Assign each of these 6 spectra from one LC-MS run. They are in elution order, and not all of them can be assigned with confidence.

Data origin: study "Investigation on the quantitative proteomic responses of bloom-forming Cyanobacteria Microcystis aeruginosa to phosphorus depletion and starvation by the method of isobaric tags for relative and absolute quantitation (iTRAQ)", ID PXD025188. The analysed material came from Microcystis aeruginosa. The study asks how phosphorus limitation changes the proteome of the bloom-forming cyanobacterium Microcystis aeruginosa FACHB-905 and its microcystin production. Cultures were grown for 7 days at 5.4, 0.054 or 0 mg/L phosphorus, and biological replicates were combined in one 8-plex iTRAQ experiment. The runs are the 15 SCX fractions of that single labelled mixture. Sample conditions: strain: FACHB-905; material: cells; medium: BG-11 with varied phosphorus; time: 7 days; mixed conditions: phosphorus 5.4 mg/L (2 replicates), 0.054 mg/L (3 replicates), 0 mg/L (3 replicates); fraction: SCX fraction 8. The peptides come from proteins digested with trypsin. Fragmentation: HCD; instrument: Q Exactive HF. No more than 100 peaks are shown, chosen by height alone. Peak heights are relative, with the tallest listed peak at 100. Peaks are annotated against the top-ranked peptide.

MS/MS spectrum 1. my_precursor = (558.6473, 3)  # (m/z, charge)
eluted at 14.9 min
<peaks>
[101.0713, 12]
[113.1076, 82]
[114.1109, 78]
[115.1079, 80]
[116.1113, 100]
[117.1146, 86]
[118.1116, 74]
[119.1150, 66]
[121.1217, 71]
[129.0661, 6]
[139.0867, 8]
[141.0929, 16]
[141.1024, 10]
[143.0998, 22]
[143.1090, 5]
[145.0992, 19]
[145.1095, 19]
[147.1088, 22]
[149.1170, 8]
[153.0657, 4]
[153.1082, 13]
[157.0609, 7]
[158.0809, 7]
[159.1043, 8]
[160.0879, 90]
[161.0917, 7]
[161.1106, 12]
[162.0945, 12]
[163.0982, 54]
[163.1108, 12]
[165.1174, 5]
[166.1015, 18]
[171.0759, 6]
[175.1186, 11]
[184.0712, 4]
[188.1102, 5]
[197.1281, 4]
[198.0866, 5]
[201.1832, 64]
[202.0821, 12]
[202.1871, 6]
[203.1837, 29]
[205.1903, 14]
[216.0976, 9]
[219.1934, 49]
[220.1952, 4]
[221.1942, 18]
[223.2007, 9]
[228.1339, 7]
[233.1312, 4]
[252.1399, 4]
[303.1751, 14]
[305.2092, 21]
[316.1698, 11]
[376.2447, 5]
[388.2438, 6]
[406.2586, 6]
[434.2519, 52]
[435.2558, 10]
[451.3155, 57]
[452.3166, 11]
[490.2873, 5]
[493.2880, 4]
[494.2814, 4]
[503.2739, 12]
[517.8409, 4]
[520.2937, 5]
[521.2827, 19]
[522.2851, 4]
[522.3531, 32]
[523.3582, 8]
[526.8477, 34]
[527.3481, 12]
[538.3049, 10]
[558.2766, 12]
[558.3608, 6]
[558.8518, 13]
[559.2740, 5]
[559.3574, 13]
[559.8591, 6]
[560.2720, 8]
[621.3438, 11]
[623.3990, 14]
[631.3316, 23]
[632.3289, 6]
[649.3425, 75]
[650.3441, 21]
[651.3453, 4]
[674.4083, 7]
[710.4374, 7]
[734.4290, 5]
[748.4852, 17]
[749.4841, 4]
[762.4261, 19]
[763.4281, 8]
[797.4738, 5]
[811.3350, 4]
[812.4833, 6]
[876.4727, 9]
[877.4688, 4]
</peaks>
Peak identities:
* 451.3155 = y1
* 522.3531 = y2
* 623.3990 = y3
* 710.4374 = y4
* 434.2519 = b1
* 521.2827 = b2
* 649.3425 = b3
* 762.4261 = b4
* 876.4727 = b5
* 503.2739 = b2-H2O
* 631.3316 = b3-H2O
* 406.2586 = a1
* 493.2880 = a2
* 621.3438 = a3
* 734.4290 = a4
* 101.0713 = Q immonium
* 305.2092 = tag ion
* 113.1076 = reporter
* 114.1109 = reporter
* 115.1079 = reporter
* 116.1113 = reporter
* 117.1146 = reporter
* 118.1116 = reporter
* 119.1150 = reporter
* 121.1217 = reporter
* 435.2558 = b1 M+1
* 452.3166 = y1 M+1
* 522.2851 = b2 M+1
* 523.3582 = y2 M+1
* 632.3289 = b3-H2O M+1
* 650.3441 = b3 M+1
* 651.3453 = b3 M+2
* 763.4281 = b4 M+1
* 877.4688 = b5 M+1
Likeliest peptide: (itraq8)-ESQINSSTAK(itraq8) selected as M+1 (prob. 0.99)
Share of listed intensity explained: 56%

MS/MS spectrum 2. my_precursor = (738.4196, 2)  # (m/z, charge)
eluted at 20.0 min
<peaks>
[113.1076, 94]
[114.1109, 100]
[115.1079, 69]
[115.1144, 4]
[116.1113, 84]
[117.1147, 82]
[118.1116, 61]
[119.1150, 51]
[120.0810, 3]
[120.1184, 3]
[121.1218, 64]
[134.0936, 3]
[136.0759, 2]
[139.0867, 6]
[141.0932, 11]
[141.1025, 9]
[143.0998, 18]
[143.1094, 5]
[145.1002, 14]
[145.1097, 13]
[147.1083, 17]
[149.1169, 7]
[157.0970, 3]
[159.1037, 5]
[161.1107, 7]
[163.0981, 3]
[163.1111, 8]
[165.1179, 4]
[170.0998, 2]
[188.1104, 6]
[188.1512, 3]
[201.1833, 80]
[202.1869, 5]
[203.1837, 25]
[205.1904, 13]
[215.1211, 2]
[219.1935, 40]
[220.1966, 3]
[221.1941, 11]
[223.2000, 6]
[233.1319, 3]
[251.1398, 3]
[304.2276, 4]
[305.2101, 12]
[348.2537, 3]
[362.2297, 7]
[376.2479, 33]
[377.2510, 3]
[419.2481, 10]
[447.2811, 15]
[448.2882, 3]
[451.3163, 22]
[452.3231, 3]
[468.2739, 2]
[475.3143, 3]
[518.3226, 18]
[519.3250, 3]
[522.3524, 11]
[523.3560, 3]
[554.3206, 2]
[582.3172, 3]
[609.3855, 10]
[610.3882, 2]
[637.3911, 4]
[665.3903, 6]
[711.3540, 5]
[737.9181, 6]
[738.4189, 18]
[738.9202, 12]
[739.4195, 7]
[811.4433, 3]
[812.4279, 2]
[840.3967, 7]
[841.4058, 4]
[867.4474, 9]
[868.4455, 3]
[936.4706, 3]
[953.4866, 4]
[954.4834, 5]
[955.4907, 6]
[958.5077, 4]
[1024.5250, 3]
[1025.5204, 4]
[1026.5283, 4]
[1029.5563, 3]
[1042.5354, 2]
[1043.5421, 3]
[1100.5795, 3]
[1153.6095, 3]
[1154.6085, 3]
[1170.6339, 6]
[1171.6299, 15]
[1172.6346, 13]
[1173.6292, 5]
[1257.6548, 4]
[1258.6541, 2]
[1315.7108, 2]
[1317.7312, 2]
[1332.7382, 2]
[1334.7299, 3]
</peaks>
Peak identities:
* 451.3163 = y1
* 522.3524 = y2
* 609.3855 = y3
* 811.4433 = y5
* 958.5077 = y6
* 1029.5563 = y7
* 1100.5795 = y8
* 376.2479 = b1
* 447.2811 = b2
* 518.3226 = b3
* 665.3903 = b4
* 867.4474 = b6
* 954.4834 = b7
* 1025.5204 = b8
* 936.4706 = b7-H2O
* 348.2537 = a1
* 637.3911 = a4
* 738.4189 = p++
* 305.2101 = tag ion
* 113.1076 = reporter
* 114.1109 = reporter
* 115.1079 = reporter
* 115.1144 = reporter
* 116.1113 = reporter
* 117.1147 = reporter
* 118.1116 = reporter
* 119.1150 = reporter
* 120.1184 = reporter
* 121.1218 = reporter
* 377.2510 = b1 M+1
* 448.2882 = b2 M+1
* 452.3231 = y1 M+1
* 519.3250 = b3 M+1
* 523.3560 = y2 M+1
* 610.3882 = y3 M+1
* 738.9202 = p++ M+1
* 739.4195 = p++ M+2
* 868.4455 = b6 M+1
* 1026.5283 = b8 M+1
Likeliest peptide: (itraq8)-AAAFSN(deam)SAK(itraq8) (prob. 0.99)
Precursor mass error: +0.4 ppm
Share of listed intensity explained: 64%

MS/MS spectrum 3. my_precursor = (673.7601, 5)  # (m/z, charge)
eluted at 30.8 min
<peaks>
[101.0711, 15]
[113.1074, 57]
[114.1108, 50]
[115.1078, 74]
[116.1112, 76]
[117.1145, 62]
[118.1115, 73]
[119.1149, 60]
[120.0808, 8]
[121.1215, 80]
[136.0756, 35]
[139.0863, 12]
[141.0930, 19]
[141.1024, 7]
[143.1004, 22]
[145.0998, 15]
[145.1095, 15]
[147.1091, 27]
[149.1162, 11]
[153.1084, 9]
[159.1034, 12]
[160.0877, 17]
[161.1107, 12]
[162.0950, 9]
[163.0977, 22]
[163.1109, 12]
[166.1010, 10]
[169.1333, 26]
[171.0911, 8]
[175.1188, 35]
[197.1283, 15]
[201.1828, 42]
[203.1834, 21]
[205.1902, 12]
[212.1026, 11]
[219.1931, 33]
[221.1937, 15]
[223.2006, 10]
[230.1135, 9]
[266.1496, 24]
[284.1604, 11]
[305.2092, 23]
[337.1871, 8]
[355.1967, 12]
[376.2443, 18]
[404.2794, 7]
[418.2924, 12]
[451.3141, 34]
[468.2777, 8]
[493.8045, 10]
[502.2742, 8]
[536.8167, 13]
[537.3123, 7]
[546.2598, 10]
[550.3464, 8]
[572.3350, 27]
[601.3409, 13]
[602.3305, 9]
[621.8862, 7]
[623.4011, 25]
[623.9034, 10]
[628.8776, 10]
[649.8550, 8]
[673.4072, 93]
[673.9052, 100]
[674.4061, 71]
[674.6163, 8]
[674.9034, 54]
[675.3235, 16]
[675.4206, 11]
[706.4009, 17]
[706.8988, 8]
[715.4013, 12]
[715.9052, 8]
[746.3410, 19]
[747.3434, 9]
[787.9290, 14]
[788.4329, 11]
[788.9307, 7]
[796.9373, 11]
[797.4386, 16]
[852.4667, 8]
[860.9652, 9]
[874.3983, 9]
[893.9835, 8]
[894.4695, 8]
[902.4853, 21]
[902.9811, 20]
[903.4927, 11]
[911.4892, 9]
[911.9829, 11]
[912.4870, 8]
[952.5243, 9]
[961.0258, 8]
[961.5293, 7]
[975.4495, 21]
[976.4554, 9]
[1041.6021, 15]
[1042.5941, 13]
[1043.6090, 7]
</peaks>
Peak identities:
* 175.1188 = y1
* 546.2598 = y4
* 746.3410 = y6
* 874.3983 = y7
* 975.4495 = y8
* 376.2443 = b1
* 715.4013 = b12++
* 796.9373 = b13++
* 860.9652 = b14++
* 911.4892 = b15++
* 961.0258 = b16++
* 649.8550 = b11-H2O++
* 706.4009 = b12-H2O++
* 787.9290 = b13-H2O++
* 902.4853 = b15-H2O++
* 266.1496 = int(PVS-H2O)
* 284.1604 = int(PVS)
* 355.1967 = int(PVSA)
* 468.2777 = int(PVSAI)
* 101.0711 = Q immonium
* 136.0756 = Y immonium
* 305.2092 = tag ion
* 113.1074 = reporter
* 114.1108 = reporter
* 115.1078 = reporter
* 116.1112 = reporter
* 117.1145 = reporter
* 118.1115 = reporter
* 119.1149 = reporter
* 121.1215 = reporter
* 706.8988 = b12-H2O++ M+1
* 715.9052 = b12++ M+1
* 747.3434 = y6 M+1
* 788.4329 = b13-H2O++ M+1
* 788.9307 = b13-H2O++ M+2
* 797.4386 = b13++ M+1
* 902.9811 = b15-H2O++ M+1
* 911.9829 = b15++ M+1
* 912.4870 = b15++ M+2
* 961.5293 = b16++ M+1
* 976.4554 = y8 M+1
Likeliest peptide: (itraq8)-ASGGSSLARPQLYQTVPVSAITQAEQQDR selected as M+2 (prob. 0.99)
Share of listed intensity explained: 48%

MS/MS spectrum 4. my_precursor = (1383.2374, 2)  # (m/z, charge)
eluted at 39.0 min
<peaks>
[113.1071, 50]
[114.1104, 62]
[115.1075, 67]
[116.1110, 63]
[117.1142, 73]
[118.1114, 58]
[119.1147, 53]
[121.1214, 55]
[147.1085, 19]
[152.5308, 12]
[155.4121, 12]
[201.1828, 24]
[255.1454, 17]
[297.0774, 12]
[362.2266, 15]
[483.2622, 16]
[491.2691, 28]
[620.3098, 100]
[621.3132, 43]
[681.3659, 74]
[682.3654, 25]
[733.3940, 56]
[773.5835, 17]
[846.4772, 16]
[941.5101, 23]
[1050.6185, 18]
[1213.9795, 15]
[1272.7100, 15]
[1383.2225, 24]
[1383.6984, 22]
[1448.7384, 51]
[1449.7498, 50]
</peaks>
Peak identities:
* 483.2622 = y4
* 681.3659 = y6
* 941.5101 = y8
* 1448.7384 = y12
* 362.2266 = b1
* 491.2691 = b2
* 620.3098 = b3
* 733.3940 = b4
* 846.4772 = b5
* 255.1454 = y2-NH3
* 113.1071 = reporter
* 114.1104 = reporter
* 115.1075 = reporter
* 116.1110 = reporter
* 117.1142 = reporter
* 118.1114 = reporter
* 119.1147 = reporter
* 121.1214 = reporter
* 621.3132 = b3 M+1
* 682.3654 = y6 M+1
* 1449.7498 = y12 M+1
Likeliest peptide: (itraq8)-GEEILNLGANHQLEFIPTPNPR selected as M+2 (prob. 0.70); (itraq8)-GEEILNLGAN(deam)HQLEFIPTPNPR selected as M+1 (prob. 0.15)
The extra dalton could be deamidation or an isotope peak.

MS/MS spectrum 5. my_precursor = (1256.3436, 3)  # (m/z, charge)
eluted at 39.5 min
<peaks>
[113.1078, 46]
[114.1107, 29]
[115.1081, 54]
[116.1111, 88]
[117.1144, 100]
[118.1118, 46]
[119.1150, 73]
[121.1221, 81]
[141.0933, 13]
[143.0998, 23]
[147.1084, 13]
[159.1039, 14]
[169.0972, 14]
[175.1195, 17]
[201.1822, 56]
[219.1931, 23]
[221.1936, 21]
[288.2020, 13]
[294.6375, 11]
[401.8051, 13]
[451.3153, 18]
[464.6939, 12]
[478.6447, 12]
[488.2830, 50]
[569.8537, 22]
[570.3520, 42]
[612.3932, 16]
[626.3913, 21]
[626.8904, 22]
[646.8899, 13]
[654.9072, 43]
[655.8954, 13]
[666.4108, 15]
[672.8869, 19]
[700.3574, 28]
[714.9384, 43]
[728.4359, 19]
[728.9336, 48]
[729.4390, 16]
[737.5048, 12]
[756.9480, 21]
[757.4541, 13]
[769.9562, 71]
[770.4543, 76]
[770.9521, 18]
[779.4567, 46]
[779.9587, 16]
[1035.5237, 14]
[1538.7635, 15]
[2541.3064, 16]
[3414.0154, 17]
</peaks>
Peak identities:
* 175.1195 = y1
* 288.2020 = y2
* 488.2830 = y4
* 700.3574 = y6
* 1035.5237 = y9
* 737.5048 = b1
* 569.8537 = b5++
* 626.3913 = b6++
* 654.9072 = b7++
* 728.4359 = b8++
* 769.9562 = b9-H2O++
* 770.4543 = b9-NH3++
* 113.1078 = reporter
* 114.1107 = reporter
* 115.1081 = reporter
* 116.1111 = reporter
* 117.1144 = reporter
* 118.1118 = reporter
* 119.1150 = reporter
* 121.1221 = reporter
* 570.3520 = b5++ M+1
* 626.8904 = b6++ M+1
* 728.9336 = b8++ M+1
* 729.4390 = b8++ M+2
* 770.9521 = b9-NH3++ M+1
Likeliest peptide: (itraq8)-K(itraq8)VTSNLGFTLPAAGQYGVGM(ox)LYTAPDAEIR selected as M+2 (prob. 0.75); (itraq8)-K(itraq8)VTSN(deam)LGFTLPAAGQYGVGM(ox)LYTAPDAEIR selected as M+1 (prob. 0.10)
The extra dalton could be deamidation or an isotope peak.

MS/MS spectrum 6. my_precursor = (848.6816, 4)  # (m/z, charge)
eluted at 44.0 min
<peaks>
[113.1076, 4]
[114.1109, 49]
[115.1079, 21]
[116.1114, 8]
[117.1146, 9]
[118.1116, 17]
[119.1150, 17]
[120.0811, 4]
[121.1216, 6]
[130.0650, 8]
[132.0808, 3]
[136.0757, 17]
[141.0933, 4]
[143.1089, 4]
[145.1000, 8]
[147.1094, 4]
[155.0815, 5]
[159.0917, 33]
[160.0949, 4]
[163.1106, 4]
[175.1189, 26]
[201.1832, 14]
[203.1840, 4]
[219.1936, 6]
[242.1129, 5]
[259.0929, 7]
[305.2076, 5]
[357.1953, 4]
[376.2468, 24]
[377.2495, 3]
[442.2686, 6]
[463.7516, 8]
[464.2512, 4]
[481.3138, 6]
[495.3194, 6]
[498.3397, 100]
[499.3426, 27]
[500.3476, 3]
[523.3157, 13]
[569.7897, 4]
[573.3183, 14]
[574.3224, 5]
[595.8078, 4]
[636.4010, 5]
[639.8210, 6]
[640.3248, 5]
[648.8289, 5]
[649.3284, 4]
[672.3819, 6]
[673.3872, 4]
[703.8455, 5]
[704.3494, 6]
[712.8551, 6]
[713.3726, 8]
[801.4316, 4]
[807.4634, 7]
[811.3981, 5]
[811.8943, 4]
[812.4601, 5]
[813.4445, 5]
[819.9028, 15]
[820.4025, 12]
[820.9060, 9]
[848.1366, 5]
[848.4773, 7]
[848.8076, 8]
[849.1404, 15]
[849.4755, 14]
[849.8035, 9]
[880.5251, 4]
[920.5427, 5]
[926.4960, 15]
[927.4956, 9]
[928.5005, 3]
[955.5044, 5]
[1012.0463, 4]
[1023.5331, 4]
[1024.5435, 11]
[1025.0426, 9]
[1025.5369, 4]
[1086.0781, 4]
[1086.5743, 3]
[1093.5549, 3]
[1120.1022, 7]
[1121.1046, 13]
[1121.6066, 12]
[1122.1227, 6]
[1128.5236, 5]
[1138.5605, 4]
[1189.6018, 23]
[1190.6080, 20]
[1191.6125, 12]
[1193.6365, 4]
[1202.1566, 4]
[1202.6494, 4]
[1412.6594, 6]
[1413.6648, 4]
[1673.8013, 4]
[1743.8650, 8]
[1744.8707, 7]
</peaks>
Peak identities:
* 175.1189 = y1
* 573.3183 = y5
* 672.3819 = y6
* 801.4316 = y7
* 1189.6018 = y11
* 442.2686 = b1
* 713.3726 = b4
* 357.1953 = b4++
* 812.4601 = b5
* 926.4960 = b6
* 463.7516 = b6++
* 1023.5331 = b7
* 1138.5605 = b8
* 569.7897 = b8++
* 648.8289 = b10++
* 712.8551 = b11++
* 819.9028 = b13++
* 639.8210 = b10-H2O++
* 703.8455 = b11-H2O++
* 704.3494 = b11-NH3++
* 811.3981 = b13-NH3++
* 242.1129 = int(PGS)
* 136.0757 = Y immonium
* 159.0917 = W immonium
* 113.1076 = reporter
* 114.1109 = reporter
* 115.1079 = reporter
* 116.1114 = reporter
* 117.1146 = reporter
* 118.1116 = reporter
* 119.1150 = reporter
* 121.1216 = reporter
* 160.0949 = W immonium M+1
* 464.2512 = b6++ M+1
* 574.3224 = y5 M+1
* 640.3248 = b10-H2O++ M+1
* 649.3284 = b10++ M+1
* 673.3872 = y6 M+1
* 811.8943 = b13-NH3++ M+1
* 820.4025 = b13++ M+1
* 820.9060 = b13++ M+2
* 927.4956 = b6 M+1
* 928.5005 = b6 M+2
* 1024.5435 = b7 M+1
* 1190.6080 = y11 M+1
* 1191.6125 = y11 M+2
Likeliest peptide: (itraq8)-HGVDVNPDGTQVDYIWVPGSFEVPMVAR selected as M+3 (prob. 0.99)
Share of listed intensity explained: 50%